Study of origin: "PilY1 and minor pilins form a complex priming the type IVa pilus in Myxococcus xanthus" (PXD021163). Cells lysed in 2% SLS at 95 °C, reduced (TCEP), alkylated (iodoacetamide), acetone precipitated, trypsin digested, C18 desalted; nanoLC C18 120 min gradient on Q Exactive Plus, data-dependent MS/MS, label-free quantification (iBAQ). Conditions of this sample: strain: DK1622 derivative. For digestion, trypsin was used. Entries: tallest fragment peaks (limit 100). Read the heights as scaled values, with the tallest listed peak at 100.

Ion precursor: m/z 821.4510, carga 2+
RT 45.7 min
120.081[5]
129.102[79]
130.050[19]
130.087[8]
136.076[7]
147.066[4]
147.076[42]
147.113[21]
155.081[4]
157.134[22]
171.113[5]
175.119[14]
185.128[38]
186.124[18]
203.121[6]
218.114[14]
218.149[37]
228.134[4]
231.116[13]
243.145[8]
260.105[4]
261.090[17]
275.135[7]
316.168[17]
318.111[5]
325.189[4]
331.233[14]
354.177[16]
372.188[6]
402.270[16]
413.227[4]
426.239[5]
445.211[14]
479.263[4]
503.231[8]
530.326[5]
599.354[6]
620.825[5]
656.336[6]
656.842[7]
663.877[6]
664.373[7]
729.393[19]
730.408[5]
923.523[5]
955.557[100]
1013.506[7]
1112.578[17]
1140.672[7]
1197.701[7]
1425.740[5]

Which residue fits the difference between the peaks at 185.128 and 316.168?
Subtraction gives 131.040, which matches the residue mass of methionine (M) (131.040).

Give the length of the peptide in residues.
17 residues in total.

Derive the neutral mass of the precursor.
Mass (neutral) 1640.887 Da, computed as (m/z − 1.00728) × 2.

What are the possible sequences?
#1 ALMEGGKPSAAVQALAK, probability 99%

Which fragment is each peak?
  129.102 y1-H2O
  130.087 y1-NH3
  147.113 y1
  157.134 a2
  171.113 int. AV
  185.128 b2
  186.124 int. GK
  218.149 y2
  228.134 int. VQ
  243.145 int. GGK
  261.090 int. ME
  316.168 b3
  318.111 int. MEG
  331.233 y3
  372.188 int. EGGK
  402.270 y4
  445.211 b4
  530.326 y5
  599.354 y13++
  620.825 b13++
  656.336 b14++
  656.842 b14++ 13C
  663.877 y14++
  664.373 y14++ 13C
  729.393 y15++
  955.557 y10
  1013.506 b11
  1112.578 b12
  1140.672 y12
  1197.701 y13

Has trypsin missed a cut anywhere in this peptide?
There are none.